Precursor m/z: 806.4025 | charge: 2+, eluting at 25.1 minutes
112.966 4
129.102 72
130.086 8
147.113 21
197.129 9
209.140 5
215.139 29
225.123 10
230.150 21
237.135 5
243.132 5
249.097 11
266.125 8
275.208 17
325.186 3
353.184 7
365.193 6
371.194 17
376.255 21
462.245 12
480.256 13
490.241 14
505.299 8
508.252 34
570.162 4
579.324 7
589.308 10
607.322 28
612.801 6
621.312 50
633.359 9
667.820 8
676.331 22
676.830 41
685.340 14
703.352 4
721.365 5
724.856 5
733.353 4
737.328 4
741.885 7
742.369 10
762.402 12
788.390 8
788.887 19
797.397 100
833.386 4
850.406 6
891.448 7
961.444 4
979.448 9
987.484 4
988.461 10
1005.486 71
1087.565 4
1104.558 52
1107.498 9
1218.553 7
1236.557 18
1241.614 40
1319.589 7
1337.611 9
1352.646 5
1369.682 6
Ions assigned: y1 = 147.113, y2 = 275.208, y3 = 376.255, y4 = 505.299, y5 = 633.359, y6 = 762.402, y7 = 891.448, y8 = 1005.486, y9 = 1104.558, y10 = 1241.614, y10^2 = 621.312, y11 = 1369.682, y11^2 = 685.340, y12^2 = 741.885, b2 = 243.132, b3 = 371.194, b4 = 508.252, b5 = 607.322, b6 = 721.365, b7 = 850.406, b8 = 979.448, b9 = 1107.498, b10 = 1236.557, b11 = 1337.611, b12^2 = 733.353, y1-H2O = 129.102, y1-NH3 = 130.086, y8-H2O = 987.484, y8-NH3 = 988.461, y10-NH3^2 = 612.801, y11-NH3 = 1352.646, y11-H2O^2 = 676.331, y11-NH3^2 = 676.830, b2-H2O = 225.123, b3-H2O = 353.184, b4-H2O = 490.241, b5-H2O = 589.308, b6-H2O = 703.352, b7-NH3 = 833.386, b8-H2O = 961.444, b10-H2O = 1218.553, b11-H2O = 1319.589, a2 = 215.139, a4 = 480.256, a5 = 579.324, p-H2O^2 = 797.397, int HV-CO = 209.140, int TK = 230.150, int HV = 237.135, int QH = 266.125, int QHV = 365.193
Best match: EIQHVNEEQETKK (prob. 99%)
Modifications: none
Elemental formula: C67H110N20O26
Mass error: +0.3 ppm
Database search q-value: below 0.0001
From protein: Rho GTPase-activating protein 29 (ARHGAP29, Q52LW3)
Protein positions: 769-781
Measured neutral mass: 1610.790 Da
Order not shown by the fragments: none

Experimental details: Species in the dataset: Homo sapiens and Mus musculus. Cleavage enzyme: trypsin. The experiment used Q Exactive as its mass spectrometer.